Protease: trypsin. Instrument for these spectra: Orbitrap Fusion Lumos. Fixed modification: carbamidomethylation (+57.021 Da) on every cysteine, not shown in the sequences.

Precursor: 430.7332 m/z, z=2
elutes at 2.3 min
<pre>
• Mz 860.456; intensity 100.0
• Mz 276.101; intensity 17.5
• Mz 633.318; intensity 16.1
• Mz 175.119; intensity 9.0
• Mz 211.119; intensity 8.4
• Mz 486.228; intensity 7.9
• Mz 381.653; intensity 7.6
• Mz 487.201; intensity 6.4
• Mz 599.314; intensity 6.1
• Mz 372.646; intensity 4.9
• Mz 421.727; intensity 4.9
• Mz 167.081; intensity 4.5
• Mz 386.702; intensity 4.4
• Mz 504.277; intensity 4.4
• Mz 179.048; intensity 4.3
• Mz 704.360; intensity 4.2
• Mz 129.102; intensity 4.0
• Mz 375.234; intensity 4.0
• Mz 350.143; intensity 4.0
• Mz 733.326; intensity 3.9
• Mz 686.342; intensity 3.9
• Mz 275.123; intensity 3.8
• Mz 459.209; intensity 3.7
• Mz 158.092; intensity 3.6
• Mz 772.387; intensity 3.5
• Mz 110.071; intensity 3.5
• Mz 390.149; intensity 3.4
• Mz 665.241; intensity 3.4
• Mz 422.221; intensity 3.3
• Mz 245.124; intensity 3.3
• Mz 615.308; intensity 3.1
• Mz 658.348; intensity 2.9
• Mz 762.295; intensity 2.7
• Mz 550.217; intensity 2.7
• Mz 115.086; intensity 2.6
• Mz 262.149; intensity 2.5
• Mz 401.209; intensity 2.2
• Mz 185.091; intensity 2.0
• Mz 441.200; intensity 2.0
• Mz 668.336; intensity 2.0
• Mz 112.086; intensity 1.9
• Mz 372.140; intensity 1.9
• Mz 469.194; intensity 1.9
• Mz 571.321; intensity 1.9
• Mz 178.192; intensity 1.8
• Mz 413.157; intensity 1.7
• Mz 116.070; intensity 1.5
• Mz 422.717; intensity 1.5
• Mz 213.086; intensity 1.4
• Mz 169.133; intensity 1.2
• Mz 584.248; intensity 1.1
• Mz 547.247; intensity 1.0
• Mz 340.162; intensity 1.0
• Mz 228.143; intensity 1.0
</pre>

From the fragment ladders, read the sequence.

The precursor has m/z 430.7332 and charge 2+, which gives a neutral mass of 859.452 Da.

y series, C-terminal end first, starting from the mass of water plus a proton (19.018):
y1 175.119: +156.101 = R
y2 262.149: +87.030 = S
y3 375.234: +113.085 = L/I
y4 504.277: +129.043 = E
y5 633.318: +129.041 = E
Gap between the last y ion and the whole peptide (MH+): 227.14 = maybe A + R, or L/I + N, or Q + V; order not shown

Series: b; read from: N-terminus; start: a proton (1.007):
b2 228.143: +227.136 = maybe A + R, or L/I + N, or Q + V; order not shown
b4 486.228: +258.085 = possibly E + E
b5 599.314: +113.086 = L/I
b6 686.342: +87.028 = S
Remainder from the last b ion to MH+ minus water: 156.11 = R

What the steps support is <gap 227.136>EELSR; they leave the rest open. Mass does not tell L from I, so L stands for either.

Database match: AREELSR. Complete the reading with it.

The gap of 227.136 is AR, calculated 227.138.
Peptide mass: 859.451 Da (calculated).

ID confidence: 99%
Peak annotations:
ion	m/z
Imm-R-NH3	112.086
y1-NH3	158.092
y1	175.119
b2-NH3	211.119
b2	228.143
y2-NH3	245.124
y2	262.149
b3-NH3	340.162
y3	375.234
y6-NH3++	386.702
prec-H2O++	421.727
prec-NH3++	422.221
internal EELS	459.209
b4	486.228
y4	504.277
a5	571.321
b5	599.314
y5-H2O	615.308
y5	633.318
a6	658.348
b6-H2O	668.336
b6	686.342
y6-NH3	772.387
prec	860.456
Likely co-fragmented peptide: VPDHHPC, charge 2, m/z 431.19; its peaks: y1 179.048, y2 276.101, y3 413.157, y4 550.217, y5 665.241, y6 762.295